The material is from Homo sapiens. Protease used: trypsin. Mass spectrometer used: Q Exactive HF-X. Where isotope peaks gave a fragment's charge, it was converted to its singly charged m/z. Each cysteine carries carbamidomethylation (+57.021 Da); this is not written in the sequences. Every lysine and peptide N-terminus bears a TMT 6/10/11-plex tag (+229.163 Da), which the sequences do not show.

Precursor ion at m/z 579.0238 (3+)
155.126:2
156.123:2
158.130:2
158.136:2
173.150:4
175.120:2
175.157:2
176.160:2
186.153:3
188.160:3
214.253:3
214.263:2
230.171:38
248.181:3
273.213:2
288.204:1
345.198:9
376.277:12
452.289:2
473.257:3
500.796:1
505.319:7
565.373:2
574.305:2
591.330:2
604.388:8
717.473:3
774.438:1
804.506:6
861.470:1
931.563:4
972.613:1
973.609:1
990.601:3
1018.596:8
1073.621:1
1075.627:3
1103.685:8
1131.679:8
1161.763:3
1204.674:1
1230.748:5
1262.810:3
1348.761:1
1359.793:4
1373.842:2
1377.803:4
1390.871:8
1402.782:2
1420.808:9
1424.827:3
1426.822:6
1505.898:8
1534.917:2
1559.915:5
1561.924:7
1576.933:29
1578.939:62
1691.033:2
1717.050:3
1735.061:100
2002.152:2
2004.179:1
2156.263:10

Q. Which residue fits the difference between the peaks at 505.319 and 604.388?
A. gap=99.069; residue=valine (V); residue mass=99.068

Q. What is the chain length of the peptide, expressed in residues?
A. 9 amino acid residues.

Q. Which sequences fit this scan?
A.
1. DQTKSIVEK, confident, 99%

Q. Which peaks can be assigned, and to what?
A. 230.17 cleaved tag | 345.20 b1 | 376.28 y1 | 473.26 b2 | 500.80 b5-H2O++ | 505.32 y2 | 574.31 b3 | 604.39 y3 | 717.47 y4 | 804.51 y5 | 931.56 b4 | 990.60 a5 | 1018.60 b5 | 1103.69 a6 | 1131.68 b6 | 1161.76 y6 | 1230.75 b7 | 1262.81 y7 | 1359.79 b8 | 1373.84 y8-NH3 | 1390.87 y8 | 1735.06 prec

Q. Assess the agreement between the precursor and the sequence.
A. The theoretical value, m/z 579.0238, yields a relative error of 0.0 ppm.